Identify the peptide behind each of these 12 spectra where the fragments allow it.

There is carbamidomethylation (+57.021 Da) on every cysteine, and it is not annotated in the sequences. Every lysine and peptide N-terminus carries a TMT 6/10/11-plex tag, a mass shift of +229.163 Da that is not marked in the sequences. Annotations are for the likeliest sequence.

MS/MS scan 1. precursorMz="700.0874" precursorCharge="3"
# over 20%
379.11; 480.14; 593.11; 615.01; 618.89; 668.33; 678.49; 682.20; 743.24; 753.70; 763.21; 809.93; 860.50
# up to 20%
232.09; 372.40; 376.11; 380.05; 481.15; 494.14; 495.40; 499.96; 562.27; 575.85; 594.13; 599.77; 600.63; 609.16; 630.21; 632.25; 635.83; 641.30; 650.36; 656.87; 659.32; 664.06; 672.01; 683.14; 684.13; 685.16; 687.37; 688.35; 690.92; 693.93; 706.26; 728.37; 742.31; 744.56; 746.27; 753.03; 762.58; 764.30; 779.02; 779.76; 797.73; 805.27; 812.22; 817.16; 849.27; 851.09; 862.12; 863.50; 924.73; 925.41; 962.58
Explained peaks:
- y13(2+), 678.49
- b15(2+), 860.50
- b14(2+), 809.93
- b11(2+), 668.33
- b5, 743.24
- b10(2+), 618.89
- y7, 763.21
- y3, 379.11
- y4, 480.14
- b13(2+), 753.70
- y5, 593.11
- b9(2+), 562.27
- b17(2+), 962.58
- y6, 706.26
- y7 isotope, 764.30
- y5 isotope, 594.13
- y3 isotope, 380.05
- y4 isotope, 481.15
- b4, 630.21
Interpretation: SLSLLPPDALVGLITFGR (confidence 99%)
Mods: only the fixed ones
Elemental formula: C95[13C]4H165N22[15N]O26
Calculated monoisotopic mass: 2097.2401 Da
Protein's organism: Mus musculus
Order not shown by the fragments: S1-L4, P6-A9, F16-G17

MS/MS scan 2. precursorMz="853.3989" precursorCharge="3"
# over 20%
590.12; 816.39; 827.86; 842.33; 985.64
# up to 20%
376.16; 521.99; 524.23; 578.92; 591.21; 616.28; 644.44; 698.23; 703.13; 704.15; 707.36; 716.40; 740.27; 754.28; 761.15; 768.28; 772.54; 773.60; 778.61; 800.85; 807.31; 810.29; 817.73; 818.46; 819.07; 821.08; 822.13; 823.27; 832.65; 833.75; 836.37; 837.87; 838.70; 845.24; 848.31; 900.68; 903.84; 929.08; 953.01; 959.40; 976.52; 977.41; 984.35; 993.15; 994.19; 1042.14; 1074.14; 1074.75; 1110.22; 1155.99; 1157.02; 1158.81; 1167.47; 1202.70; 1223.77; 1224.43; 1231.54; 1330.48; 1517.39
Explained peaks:
- y6, 590.12
- y10(2+), 521.99
Interpretation: EDSFVWYMDNPQNLPSGSSR (confidence 90%)
Mods: only the fixed ones
Elemental formula: C109[13C]4H165N28[15N]O37S
Calculated monoisotopic mass: 2557.1746 Da
Protein's organism: Mus musculus
Order not shown by the fragments: E1-N10, P11-L14, P15-R20

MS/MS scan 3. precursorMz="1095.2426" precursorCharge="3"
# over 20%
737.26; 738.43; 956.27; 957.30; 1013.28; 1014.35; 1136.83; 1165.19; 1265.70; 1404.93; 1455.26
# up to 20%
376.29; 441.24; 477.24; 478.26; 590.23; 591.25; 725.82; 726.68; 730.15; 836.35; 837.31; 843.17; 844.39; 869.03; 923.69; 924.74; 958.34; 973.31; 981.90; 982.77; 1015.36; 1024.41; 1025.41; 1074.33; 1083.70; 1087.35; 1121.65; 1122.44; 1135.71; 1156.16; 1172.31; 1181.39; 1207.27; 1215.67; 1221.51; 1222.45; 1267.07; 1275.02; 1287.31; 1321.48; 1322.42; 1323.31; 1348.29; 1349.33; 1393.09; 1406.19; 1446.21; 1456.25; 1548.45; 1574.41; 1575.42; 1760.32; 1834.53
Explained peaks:
- b7, 956.27
- b7 isotope, 957.30
- y4, 737.26
- b8, 1013.28
- y21(2+), 1221.51
- y2, 477.24
- b20-H2O(2+), 1121.65
- y7, 1024.41
- y16(2+), 981.90
- y1, 376.29
- b6, 843.17
- y3, 590.23
- b11, 1321.48
- y5, 836.35
- y24(2+), 1406.19
- y2 isotope, 478.26
- y5 isotope, 837.31
- b5, 730.15
- y14(2+), 869.03
- y11(2+), 725.82
- y3 isotope, 591.25
- y18(2+), 1087.35
Interpretation: GEGEQLLGPPNPEGDNPESITSVFITK (confidence 99%)
Mods: only the fixed ones
Elemental formula: C139[13C]8H233N33[15N]2O49
Calculated monoisotopic mass: 3282.7025 Da
Protein's organism: Mus musculus
Order not shown by the fragments: G1-G3, E4-Q5, P10-N11, P12-E13, G14-N16, P17-I20, T21-S22

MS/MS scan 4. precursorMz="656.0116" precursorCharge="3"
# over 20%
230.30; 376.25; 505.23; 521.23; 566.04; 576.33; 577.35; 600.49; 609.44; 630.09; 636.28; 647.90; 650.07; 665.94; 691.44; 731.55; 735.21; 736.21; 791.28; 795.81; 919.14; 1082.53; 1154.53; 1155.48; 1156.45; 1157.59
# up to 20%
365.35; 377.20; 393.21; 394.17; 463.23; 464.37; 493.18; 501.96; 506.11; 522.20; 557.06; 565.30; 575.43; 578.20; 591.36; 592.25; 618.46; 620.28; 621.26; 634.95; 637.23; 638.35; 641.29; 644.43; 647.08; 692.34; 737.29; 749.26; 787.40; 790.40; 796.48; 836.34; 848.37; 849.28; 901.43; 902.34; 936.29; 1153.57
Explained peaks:
- b11(2+), 731.55
- b9-H2O(2+), 600.49
- y1, 376.25
- y3, 636.28
- y2, 505.23
- b8(2+), 566.04
- b9(2+), 609.44
- b10(2+), 665.94
- prec-H2O(3+), 650.07
- y3 isotope, 637.23
- y2 isotope, 506.11
- y1 isotope, 377.20
- y5, 836.34
- y4, 749.26
- b7(2+), 501.96
- y3-H2O, 618.46
Interpretation: EAVTEENQSLMEK (confidence 99%)
Mods: only the fixed ones
Elemental formula: C77[13C]8H142N18[15N]2O30S
Calculated monoisotopic mass: 1965.0131 Da
Protein's organism: Mus musculus
Order not shown by the fragments: E1-N7

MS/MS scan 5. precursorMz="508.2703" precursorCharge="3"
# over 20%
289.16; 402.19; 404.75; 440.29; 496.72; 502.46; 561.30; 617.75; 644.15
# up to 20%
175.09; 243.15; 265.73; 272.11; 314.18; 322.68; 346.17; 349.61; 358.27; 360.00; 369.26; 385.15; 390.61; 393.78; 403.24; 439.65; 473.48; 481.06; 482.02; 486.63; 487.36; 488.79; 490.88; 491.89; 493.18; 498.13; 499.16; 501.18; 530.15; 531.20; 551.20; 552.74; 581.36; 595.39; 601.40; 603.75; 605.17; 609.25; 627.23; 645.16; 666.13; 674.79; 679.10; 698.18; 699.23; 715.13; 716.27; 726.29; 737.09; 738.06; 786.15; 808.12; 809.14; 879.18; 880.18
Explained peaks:
- prec-H2O(3+), 502.46
- b5(2+), 404.75
- b8(2+), 561.30
- b6(2+), 440.29
- b9(2+), 617.75
- y3, 402.19
- y5, 644.15
- y2, 289.16
- b5, 808.12
- y6(2+), 358.27
- y6, 715.13
- b10(2+), 674.79
- y5(2+), 322.68
- y6-NH3, 698.18
- y4, 530.15
- b4, 737.09
- b6, 879.18
- b4(2+), 369.26
- y7(2+), 393.78
- y3 isotope, 403.24
- b5 isotope, 809.14
- y5 isotope, 645.16
- b4 isotope, 738.06
- b3, 551.20
- y6 isotope, 716.27
- y7, 786.15
- y4 isotope, 531.20
- y8(2+), 486.63
- b6 isotope, 880.18
- y6-NH3 isotope, 699.23
Interpretation: YASWAANQINR (confidence 99%)
Mods: only the fixed ones
Elemental formula: C65[13C]4H104N19[15N]O19
Calculated monoisotopic mass: 1521.7891 Da
Protein's organism: Mus musculus
Order not shown by the fragments: Y1-S3

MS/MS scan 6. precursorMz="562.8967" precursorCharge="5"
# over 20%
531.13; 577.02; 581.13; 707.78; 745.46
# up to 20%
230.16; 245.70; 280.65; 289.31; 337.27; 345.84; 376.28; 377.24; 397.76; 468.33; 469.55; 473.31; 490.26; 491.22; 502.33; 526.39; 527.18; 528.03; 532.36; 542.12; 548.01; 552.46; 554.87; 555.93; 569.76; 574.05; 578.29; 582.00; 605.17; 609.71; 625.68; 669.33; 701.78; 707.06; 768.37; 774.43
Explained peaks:
- b15(3+), 707.78
- b16(3+), 745.46
- y9(2+), 581.13
- y3 or a3, 577.02
- y2, 490.26
- b13(3+), 625.68
- b14(3+), 669.33
- y3(2+), 289.31
- b17(3+), 774.43
- y1, 376.28
- b3, 605.17
- y2 isotope, 491.22
- b2, 468.33
- y2(2+), 245.70
- y1 isotope, 377.24
Interpretation: HTHIDKPDCSGPAMDISNK (confidence 99%)
Mods: only the fixed ones
Elemental formula: C111[13C]12H199N30[15N]3O37S2
Calculated monoisotopic mass: 2809.4460 Da
Protein's organism: Mus musculus
Order not shown by the fragments: H1-T2, I4-S10, G11-A13

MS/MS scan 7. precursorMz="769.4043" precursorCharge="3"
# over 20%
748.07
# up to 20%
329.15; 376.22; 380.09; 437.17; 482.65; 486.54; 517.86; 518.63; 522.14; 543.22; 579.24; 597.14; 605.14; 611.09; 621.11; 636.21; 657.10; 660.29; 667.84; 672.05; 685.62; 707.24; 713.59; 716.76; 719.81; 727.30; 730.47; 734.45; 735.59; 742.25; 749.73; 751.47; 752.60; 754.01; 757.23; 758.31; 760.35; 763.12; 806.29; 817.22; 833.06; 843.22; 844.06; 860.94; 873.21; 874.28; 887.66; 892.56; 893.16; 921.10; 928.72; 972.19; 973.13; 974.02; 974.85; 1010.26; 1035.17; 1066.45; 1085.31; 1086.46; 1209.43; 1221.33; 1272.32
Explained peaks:
- y8, 972.19
- b7, 1035.17
- y7, 873.21
- y6, 758.31
- b16(2+), 1066.45
- y9, 1085.31
- b4, 657.10
- y4, 522.14
- y8(2+), 486.54
- b12(2+), 843.22
- y7(2+), 437.17
- y8 isotope, 973.13
- y5, 621.11
- y10(2+), 636.21
- y7 isotope, 874.28
- y9 isotope, 1086.46
Interpretation: LNSLCM[Oxidation]AWLVDHVYAIR (confidence 99%)
Mods: oxidation on M6
Elemental formula: C101[13C]4H165N26[15N]O27S2
Calculated monoisotopic mass: 2305.1914 Da
Order not shown by the fragments: L1-L4, C5-A7, Y14-I16

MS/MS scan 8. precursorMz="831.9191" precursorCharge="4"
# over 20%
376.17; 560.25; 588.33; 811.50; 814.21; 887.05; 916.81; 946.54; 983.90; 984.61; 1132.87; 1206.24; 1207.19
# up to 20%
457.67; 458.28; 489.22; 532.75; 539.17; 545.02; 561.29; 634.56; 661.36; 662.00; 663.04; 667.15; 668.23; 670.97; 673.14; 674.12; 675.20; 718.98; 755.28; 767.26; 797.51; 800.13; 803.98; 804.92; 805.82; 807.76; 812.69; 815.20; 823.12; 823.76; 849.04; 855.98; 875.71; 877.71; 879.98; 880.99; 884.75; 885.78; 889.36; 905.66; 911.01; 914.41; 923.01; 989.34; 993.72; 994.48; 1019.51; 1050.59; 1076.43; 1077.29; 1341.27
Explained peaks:
- y3, 560.25
- b18(2+), 1206.24
- y1, 376.17
- b17(2+), 1132.87
- y2, 489.22
- y3 isotope, 561.29
- y13-H2O(2+), 849.04
- b16(2+), 1076.43
- y7(2+), 457.67
- y11(2+), 718.98
- y7, 914.41
- y10(2+), 661.36
Interpretation: IEQLCSGAAYCQFMDM[Oxidation]LFPGSIALK (confidence 80%) or IEQLCSGAAYCQFM[Oxidation]DMLFPGSIALK (confidence 10%)
The site of the modification is ambiguous.
Protein's organism: Mus musculus

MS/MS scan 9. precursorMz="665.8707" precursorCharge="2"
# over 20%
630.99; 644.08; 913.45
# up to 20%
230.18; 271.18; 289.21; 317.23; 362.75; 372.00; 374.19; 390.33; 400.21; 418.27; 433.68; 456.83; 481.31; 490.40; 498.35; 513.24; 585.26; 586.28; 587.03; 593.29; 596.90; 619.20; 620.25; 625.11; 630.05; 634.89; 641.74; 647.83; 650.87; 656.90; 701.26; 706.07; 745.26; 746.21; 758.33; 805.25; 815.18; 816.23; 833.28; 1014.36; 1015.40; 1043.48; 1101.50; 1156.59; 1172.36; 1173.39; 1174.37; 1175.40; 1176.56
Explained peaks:
- y8, 913.45
- prec-H2O(2+), 656.90
- b2, 418.27
- b9, 1156.59
- b6, 833.28
- b8, 1043.48
- y9, 1014.36
- b1, 317.23
- b5, 746.21
- a2, 390.33
- y4, 498.35
- y4-NH3, 481.31
- b4, 586.28
- y5, 585.26
- y9 isotope, 1015.40
Interpretation: STPACSPILR (confidence 99%)
Mods: only the fixed ones
Elemental formula: C54[13C]4H100N15[15N]O17S
Calculated monoisotopic mass: 1329.7278 Da
Protein's organism: Mus musculus
Order not shown by the fragments: P3-A4, P7-I8

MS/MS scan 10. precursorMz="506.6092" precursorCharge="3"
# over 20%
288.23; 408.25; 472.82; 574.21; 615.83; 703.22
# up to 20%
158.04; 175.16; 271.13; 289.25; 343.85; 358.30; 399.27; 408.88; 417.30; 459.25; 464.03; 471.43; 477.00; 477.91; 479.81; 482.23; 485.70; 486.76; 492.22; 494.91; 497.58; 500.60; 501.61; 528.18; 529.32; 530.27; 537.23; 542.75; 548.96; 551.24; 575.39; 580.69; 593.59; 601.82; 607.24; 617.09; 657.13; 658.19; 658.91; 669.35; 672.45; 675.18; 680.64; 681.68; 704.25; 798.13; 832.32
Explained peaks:
- b8(2+), 615.83
- y6(2+), 408.25
- y7(2+), 472.82
- y2, 288.23
- b3, 574.21
- b4, 703.22
- b9(2+), 672.45
- prec-H2O(3+), 500.60
- y5(2+), 343.85
- b6(2+), 494.91
- b4 isotope, 704.25
- b7(2+), 551.24
- b3 isotope, 575.39
- y1, 175.16
- b5, 832.32
- y2-NH3, 271.13
- b1, 358.30
- y3, 417.30
Interpretation: QTDEERLELR (confidence 99%)
Mods: only the fixed ones
Elemental formula: C60[13C]4H109N18[15N]O23
Calculated monoisotopic mass: 1516.8048 Da
Protein's organism: Mus musculus
Order not shown by the fragments: T2-D3

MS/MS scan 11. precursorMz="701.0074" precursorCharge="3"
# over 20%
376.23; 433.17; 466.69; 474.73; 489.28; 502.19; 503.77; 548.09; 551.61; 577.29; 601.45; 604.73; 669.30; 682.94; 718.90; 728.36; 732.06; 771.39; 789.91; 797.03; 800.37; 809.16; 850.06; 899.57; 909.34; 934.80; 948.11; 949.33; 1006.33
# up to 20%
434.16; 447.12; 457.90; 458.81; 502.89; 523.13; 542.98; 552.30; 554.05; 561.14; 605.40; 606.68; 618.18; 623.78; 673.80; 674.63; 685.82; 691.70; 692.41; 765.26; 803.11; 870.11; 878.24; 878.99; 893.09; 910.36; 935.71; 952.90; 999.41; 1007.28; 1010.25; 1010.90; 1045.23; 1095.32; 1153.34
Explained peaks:
- b8(2+), 577.29
- y11(2+), 669.30
- y8(2+), 474.73
- y9(2+), 548.09
- y10(2+), 604.73
- b11(2+), 732.06
- y4, 552.30
- y9, 1095.32
- b5, 765.26
- y15(2+), 878.99
Interpretation: DGLSYQIFPDPSDFDR (confidence 90%)
Mods: only the fixed ones
Elemental formula: C92[13C]4H138N21[15N]O31
Calculated monoisotopic mass: 2100.0003 Da
Protein's organism: Mus musculus
Order not shown by the fragments: G2-Y5, P9-P11, D13-R16

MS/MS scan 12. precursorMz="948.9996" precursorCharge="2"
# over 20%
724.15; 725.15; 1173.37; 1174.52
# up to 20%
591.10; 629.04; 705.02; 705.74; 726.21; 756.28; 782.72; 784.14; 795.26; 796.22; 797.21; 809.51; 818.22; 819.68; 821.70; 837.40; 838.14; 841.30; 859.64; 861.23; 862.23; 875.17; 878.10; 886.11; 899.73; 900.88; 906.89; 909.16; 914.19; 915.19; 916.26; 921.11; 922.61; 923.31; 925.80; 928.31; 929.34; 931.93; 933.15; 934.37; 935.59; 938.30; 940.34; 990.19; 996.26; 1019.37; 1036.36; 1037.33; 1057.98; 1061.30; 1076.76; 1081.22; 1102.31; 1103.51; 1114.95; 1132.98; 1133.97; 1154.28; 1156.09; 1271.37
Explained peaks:
- y7, 724.15
- b8, 1173.37
- y8, 795.26
- b7, 1102.31
Interpretation: ENFQLQLAPPPVAED (confidence 60%)

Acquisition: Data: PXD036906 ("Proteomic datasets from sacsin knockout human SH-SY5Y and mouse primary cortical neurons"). Source organism: Mus musculus. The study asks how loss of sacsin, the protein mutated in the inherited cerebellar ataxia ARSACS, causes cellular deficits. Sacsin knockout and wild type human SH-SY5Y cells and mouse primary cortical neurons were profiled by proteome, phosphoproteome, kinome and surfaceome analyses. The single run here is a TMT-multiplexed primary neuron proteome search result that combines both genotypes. The digesting enzyme was trypsin. Note that fragmentation was by CID. MS2 resolution: low (0.5 m/z tolerance).